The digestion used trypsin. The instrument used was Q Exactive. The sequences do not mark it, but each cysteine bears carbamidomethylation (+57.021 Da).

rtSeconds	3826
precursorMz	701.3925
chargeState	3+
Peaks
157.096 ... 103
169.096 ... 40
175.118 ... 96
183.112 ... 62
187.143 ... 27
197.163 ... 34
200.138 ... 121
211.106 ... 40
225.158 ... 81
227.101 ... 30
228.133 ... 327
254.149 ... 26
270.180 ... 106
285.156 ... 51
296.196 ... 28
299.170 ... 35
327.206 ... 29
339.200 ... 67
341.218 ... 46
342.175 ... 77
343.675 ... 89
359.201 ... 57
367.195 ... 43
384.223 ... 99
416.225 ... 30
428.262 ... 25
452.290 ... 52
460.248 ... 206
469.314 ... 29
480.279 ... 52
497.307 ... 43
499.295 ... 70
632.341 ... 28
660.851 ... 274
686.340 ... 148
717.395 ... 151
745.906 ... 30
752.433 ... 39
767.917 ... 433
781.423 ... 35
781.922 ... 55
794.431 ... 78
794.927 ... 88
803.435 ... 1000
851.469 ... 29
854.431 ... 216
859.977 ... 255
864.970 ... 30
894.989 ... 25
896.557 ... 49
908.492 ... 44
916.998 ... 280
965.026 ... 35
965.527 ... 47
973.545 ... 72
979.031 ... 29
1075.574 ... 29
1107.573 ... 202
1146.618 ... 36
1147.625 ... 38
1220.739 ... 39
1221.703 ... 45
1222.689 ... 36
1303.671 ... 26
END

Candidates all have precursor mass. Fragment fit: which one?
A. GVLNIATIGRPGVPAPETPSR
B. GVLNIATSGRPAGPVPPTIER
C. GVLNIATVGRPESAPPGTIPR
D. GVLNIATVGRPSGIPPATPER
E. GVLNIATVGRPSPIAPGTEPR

A, sequence GVLNIATIGRPGVPAPETPSR. Series b and y, matched ions: 19 for A, 12 for B, 11 for C, 12 for D and 11 for E.

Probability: 0.99
What each peak is: b2 157.096; internal PA 169.096; y1 175.118; internal LN-CO 200.138; internal PE 227.101; internal LN 228.133; internal PGV 254.149; b3 270.180; internal NIA 299.170; internal LNI 341.218; y3-NH3 342.175; y6²⁺ 343.675; y3 359.201; b4-NH3 367.195; b4 384.223; internal TIGR 428.262; y4 460.248; a5 469.314; b5-NH3 480.279; b5 497.307; y12²⁺ 632.341; y13²⁺ 660.851; y6 686.340; y14²⁺ 717.395; y15²⁺ 767.917; y16-H2O²⁺ 794.431; y16-NH3²⁺ 794.927; y16²⁺ 803.435; y17-NH3²⁺ 851.469; y8 854.431; y17²⁺ 859.977; y18-NH3²⁺ 908.492; y18²⁺ 916.998; y19-NH3²⁺ 965.026; y19-NH3²⁺ M+1 965.527; y19²⁺ 973.545; y11 1107.573; y13-NH3 1303.671